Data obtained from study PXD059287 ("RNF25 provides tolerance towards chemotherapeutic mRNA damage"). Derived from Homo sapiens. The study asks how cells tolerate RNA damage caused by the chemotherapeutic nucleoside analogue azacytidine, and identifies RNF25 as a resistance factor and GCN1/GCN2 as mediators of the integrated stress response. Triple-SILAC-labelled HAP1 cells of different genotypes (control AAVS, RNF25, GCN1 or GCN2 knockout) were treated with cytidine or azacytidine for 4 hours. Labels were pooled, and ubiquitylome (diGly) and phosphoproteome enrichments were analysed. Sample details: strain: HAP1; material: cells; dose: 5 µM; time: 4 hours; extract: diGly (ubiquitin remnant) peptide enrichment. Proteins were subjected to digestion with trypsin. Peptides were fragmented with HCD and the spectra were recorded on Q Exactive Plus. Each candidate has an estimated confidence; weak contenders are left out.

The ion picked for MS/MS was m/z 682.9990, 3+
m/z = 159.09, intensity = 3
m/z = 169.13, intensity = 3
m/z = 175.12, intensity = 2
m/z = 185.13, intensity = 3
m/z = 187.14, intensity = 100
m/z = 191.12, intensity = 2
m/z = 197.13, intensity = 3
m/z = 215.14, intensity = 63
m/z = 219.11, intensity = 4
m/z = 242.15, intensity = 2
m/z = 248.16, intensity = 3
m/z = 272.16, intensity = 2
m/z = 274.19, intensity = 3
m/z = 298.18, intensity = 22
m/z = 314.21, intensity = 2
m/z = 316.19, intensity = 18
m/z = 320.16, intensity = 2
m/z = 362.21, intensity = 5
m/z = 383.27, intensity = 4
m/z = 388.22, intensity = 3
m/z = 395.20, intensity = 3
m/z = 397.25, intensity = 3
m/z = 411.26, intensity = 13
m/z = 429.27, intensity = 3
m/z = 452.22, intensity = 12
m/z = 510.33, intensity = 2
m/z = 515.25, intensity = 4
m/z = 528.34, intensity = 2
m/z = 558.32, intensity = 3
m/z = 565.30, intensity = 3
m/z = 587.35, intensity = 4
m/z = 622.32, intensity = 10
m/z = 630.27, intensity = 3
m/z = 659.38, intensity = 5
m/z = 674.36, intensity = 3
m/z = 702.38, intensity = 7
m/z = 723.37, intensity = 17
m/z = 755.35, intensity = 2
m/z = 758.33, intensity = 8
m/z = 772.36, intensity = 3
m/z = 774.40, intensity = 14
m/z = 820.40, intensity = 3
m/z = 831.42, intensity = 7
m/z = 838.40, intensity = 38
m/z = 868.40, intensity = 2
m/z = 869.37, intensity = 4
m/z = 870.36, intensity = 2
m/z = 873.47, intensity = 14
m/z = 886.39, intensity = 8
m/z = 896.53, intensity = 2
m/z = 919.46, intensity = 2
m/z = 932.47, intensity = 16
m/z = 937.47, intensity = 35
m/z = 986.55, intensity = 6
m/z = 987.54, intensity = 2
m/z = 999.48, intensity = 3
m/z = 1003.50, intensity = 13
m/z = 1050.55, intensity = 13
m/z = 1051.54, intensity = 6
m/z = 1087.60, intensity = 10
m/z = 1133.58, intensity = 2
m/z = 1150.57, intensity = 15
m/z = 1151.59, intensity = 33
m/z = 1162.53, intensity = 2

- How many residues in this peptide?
  Residues: 16.

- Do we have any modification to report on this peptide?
  Yes, namely a heavy SILAC label on R16.

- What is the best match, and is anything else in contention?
  #1 TLWNQELYIQQDNSER(+10.01), 99%

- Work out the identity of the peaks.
  185.13 → y1
515.25 → y4
630.27 → y5
758.33 → y6
886.39 → y7
999.48 → y8
1162.53 → y9
215.14 → b2
772.36 → b6
869.37 → y7-NH3
197.13 → b2-H2O
755.35 → b6-NH3
187.14 → a2
159.09 → W immonium

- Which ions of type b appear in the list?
  b2 and b6.

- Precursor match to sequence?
  Theoretical m/z = 682.9967, thus error = +3.4 ppm.

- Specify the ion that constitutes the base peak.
  m/z 187.14: a2, the first 2 residues (TL), charge 1+, minus CO.